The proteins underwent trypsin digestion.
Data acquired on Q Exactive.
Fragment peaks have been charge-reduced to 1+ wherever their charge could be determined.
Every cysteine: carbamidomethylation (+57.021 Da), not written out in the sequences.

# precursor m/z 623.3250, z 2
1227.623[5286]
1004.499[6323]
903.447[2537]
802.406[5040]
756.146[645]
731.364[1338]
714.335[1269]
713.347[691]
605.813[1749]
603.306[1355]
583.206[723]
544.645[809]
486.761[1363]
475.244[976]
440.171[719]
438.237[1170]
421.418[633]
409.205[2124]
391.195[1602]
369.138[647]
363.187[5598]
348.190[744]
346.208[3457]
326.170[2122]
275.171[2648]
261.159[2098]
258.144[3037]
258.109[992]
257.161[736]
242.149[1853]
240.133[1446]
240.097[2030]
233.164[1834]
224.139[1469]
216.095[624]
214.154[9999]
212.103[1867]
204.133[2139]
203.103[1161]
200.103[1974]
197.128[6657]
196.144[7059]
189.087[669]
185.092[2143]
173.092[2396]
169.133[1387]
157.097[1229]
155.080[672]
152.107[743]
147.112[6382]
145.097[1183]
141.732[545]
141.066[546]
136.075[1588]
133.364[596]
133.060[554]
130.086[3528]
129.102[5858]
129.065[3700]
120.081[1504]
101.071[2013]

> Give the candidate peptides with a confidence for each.
QITTAQQEAQK (confidence 99%)

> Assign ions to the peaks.
101.071 -> a1+, 129.102 -> y1-H2O+, 130.086 -> y1-NH3+, 145.097 -> int TA-CO, 147.112 -> y1+, 155.080 -> int TA-H2O, 173.092 -> int TA, 185.092 -> int TT-H2O, 200.103 -> int AQ, 203.103 -> int TT, 214.154 -> a2+, 224.139 -> b2-H2O+, 240.097 -> int QE-H2O, 242.149 -> b2+, 257.161 -> y2-H2O+, 258.109 -> int QE, 258.144 -> y2-NH3+, 275.171 -> y2+, 326.170 -> b3-NH3+, 346.208 -> y3+, 475.244 -> y4+, 603.306 -> y5+, 713.347 -> y6-H2O+, 714.335 -> y6-NH3+, 731.364 -> y6+, 802.406 -> y7+, 903.447 -> y8+, 1004.499 -> y9+